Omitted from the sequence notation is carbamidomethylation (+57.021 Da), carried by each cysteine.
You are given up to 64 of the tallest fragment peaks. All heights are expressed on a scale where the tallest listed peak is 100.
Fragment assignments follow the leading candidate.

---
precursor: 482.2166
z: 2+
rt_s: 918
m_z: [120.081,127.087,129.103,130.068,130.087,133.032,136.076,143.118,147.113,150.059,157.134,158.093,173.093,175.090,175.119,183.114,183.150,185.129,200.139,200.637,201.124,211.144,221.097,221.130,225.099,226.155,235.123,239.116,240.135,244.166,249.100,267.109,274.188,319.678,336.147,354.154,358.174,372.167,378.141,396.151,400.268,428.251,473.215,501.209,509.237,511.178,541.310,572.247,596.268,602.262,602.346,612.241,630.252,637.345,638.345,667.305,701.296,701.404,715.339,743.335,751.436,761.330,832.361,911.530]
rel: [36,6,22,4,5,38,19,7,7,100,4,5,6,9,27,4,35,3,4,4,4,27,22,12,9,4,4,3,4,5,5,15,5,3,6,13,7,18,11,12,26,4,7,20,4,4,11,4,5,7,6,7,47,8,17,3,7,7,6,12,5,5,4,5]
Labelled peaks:
120.081,imm(F)
150.059,y(1)
221.097,y(2)
354.154,b(3)-18
372.167,b(3)
378.141,internal HEE-18
396.151,internal HEE
473.215,parent-18(2+)
501.209,b(4)
509.237,internal HEEI
602.262,a(5)
612.241,b(5)-18
630.252,b(5)
715.339,a(6)
743.335,b(6)
Suggested sequence: FSHEEIAM (98%)
Molecular formula: C42H62N10O14S | Theoretical neutral mass: 962.4168 Da | Precursor mass error: +1.9 ppm | Backbone bonds with an ion: 5 of 7 | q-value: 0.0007 | From protein: Fructose-bisphosphate aldolase A (ALDOA, P04075) | Position in protein: 244-251 | Species: Homo sapiens | Peptide ends: one end was not made by the enzyme | Residues the ladder does not order: F1-H3

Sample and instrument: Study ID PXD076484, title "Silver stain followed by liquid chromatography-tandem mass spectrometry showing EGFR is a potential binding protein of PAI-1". The sample was obtained from Homo sapiens. Sample details: strain: Panc-1; material: pancreatic ductal adenocarcinoma cells; treatment: pull-down with bait Flag-PAI-1; extract: anti-Flag immunoprecipitate. The digesting enzyme was trypsin. Fragment spectra were generated by HCD and measured on Q Exactive Plus.